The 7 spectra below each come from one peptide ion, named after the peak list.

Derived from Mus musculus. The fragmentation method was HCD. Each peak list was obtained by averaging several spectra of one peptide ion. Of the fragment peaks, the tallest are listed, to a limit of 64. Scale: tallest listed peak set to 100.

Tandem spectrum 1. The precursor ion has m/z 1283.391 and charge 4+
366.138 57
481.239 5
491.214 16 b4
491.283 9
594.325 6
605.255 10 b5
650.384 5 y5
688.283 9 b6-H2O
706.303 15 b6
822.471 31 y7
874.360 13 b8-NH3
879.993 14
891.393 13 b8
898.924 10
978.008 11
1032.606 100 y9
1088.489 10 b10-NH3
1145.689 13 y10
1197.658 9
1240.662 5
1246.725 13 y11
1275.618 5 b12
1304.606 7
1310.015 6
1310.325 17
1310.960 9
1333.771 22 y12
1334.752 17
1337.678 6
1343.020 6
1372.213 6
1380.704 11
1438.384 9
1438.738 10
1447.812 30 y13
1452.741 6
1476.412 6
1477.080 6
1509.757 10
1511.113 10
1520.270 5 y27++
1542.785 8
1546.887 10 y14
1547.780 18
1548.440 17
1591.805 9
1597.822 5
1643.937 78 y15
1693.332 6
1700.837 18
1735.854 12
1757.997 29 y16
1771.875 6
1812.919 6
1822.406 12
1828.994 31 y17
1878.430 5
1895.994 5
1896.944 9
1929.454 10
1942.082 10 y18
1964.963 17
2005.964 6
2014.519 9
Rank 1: DDLFNTNATIVATLTAAC[+57.0215]AQHC[+57.0215]PEAMVC[+57.0215]IIANPVNSTIPITAEVFKK
Assignment confidence: fairly high
Runners-up: n/a
Elemental formula: C223H361N59O71S4 | Source protein: Malate dehydrogenase, mitochondrial (Mdh2, P08249) | Residues: 111-157 | Order not fixed by the main ion series: D1-F4, N7-A8, T9-A12, T13-Q20, H21-I29, P39-I40, T41-A42, E43-K47

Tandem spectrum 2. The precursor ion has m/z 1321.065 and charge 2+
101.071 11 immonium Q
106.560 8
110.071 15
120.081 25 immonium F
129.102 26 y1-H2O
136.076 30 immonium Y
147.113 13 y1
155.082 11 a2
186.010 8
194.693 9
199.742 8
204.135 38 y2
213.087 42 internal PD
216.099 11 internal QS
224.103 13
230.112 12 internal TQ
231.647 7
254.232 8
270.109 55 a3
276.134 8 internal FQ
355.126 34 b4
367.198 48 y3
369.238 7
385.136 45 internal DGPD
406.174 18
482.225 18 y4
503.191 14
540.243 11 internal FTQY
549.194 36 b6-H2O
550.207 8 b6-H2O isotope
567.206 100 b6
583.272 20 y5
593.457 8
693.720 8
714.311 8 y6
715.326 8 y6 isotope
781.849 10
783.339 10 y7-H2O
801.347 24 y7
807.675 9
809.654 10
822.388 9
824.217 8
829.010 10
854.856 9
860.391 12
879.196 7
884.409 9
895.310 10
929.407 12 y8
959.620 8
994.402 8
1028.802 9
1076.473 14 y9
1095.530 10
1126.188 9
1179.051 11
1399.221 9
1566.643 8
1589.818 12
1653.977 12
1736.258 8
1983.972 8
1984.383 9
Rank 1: Q[-17.0265]ADGPDMQSLFTQYFQSMTDYGK
Assignment confidence: high
Runners-up: n/a
Elemental formula: C116H165N27O40S2 | Source protein: Apolipoprotein A-II (Apoa2, P09813) | Residues: 24-46 | Order not fixed by the main ion series: Q1-G4, P5-D6, M7-Y14

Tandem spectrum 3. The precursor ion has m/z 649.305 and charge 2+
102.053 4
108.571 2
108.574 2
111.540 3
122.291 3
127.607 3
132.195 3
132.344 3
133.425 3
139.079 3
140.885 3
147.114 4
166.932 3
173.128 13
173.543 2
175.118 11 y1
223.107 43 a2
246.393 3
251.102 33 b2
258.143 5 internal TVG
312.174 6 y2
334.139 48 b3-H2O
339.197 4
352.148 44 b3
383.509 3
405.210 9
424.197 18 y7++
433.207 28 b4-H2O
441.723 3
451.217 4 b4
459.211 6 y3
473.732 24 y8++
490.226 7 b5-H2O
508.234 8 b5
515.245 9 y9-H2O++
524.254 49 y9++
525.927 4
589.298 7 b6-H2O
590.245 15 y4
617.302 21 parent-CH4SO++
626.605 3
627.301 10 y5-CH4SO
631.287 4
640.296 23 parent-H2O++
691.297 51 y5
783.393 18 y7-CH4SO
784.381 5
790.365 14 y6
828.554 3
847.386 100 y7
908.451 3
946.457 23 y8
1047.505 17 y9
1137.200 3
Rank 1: SYTVGVTMM[+15.9949]HR
Assignment confidence: fairly high
Runners-up: n/a
Elemental formula: C54H88N16O17S2 | Source protein: Serpin H1 (Serpinh1, P19324) | Residues: 228-238 | Order not fixed by the main ion series: S1-Y2

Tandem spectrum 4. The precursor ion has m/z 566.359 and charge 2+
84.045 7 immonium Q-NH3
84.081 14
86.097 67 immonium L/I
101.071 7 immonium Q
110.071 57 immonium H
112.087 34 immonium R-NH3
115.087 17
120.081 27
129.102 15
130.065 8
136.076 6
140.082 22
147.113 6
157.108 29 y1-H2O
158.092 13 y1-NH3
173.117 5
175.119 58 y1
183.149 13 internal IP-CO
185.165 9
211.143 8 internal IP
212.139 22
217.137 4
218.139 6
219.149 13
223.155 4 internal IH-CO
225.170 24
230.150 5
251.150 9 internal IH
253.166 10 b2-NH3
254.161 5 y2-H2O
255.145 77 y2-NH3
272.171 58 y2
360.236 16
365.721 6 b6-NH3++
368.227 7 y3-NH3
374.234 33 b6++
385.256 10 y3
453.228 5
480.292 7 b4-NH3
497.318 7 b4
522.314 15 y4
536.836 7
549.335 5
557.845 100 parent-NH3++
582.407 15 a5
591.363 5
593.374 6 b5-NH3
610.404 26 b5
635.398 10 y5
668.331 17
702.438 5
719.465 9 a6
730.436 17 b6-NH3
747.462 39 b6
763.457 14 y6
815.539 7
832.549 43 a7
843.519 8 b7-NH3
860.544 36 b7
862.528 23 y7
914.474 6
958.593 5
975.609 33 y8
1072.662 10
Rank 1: RLVQIHIPR
Assignment confidence: high
Runners-up: n/a
Elemental formula: C51H90N18O11 | Source protein: Alpha-1-antitrypsin 1-2 (Serpina1b, P22599) | Residues: 300-308 | Order not fixed by the main ion series: none

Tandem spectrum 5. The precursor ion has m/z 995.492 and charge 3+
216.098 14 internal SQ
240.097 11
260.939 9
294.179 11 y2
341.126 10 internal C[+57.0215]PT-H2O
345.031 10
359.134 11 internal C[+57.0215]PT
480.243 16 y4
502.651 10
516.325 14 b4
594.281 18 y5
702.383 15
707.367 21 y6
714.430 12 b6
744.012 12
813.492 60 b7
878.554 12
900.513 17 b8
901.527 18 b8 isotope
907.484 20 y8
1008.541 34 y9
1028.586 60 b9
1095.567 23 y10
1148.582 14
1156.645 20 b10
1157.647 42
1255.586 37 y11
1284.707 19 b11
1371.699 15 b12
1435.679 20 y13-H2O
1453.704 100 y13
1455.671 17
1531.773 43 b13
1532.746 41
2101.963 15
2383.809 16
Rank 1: VLFRPTVSQQQSC[+57.0215]PTC[+57.0215]STSLLNGEFK
Assignment confidence: high
Runners-up: n/a
Elemental formula: C128H206N36O42S2 | Source protein: Inter-alpha-trypsin inhibitor heavy chain H1 (Itih1, Q61702) | Residues: 229-254 | Order not fixed by the main ion series: V1-R4, P5-T6, P14-T15, S19-L20, G23-E24, F25-K26

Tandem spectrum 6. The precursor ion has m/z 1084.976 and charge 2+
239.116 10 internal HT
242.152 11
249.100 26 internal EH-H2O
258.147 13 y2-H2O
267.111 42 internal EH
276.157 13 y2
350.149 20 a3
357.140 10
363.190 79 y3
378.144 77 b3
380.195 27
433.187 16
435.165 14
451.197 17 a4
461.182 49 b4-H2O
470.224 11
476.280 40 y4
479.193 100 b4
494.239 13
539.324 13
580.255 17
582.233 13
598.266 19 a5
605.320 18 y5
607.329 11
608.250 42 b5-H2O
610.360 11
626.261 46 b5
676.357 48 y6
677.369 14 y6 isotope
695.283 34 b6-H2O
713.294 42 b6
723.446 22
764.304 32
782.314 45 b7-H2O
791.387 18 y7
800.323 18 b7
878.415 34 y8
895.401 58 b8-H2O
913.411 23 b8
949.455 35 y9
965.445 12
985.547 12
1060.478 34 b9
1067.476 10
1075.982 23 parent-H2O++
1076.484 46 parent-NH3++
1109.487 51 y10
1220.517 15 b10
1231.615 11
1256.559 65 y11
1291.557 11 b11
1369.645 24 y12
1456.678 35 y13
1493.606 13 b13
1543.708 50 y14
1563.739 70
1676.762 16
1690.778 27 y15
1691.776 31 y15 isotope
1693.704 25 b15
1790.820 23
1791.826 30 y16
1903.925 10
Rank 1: Q[-17.0265]EHTFSSLFC[+57.0215]ASDAEISEK
Assignment confidence: high
Runners-up: n/a
Elemental formula: C93H137N23O35S | Source protein: Murinoglobulin-1 (Mug1, P28665) | Residues: 914-932 | Order not fixed by the main ion series: Q1-H3, E18-K19

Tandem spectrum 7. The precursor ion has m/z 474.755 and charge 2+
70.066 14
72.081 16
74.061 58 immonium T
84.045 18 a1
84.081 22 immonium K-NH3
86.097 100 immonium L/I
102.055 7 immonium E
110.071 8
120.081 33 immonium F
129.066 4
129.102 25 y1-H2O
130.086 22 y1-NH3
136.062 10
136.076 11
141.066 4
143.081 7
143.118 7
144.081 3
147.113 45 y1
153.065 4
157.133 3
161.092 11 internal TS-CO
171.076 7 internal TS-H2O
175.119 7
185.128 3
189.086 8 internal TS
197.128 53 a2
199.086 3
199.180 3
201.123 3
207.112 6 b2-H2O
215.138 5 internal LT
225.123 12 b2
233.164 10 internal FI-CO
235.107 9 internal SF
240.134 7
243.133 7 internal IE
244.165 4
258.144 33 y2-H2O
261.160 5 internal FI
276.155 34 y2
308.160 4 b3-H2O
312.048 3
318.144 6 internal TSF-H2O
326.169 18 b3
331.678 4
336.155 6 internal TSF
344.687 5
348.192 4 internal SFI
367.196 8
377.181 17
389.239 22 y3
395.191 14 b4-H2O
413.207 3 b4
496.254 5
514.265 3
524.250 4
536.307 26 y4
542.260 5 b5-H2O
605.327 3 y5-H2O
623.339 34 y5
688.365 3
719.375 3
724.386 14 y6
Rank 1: Q[-17.0265]LTSFIEK
Assignment confidence: high
Runners-up: n/a
Elemental formula: C44H69N9O14 | Source protein: Vitamin D-binding protein (Gc, P21614) | Residues: 395-402 | Order not fixed by the main ion series: Q1-L2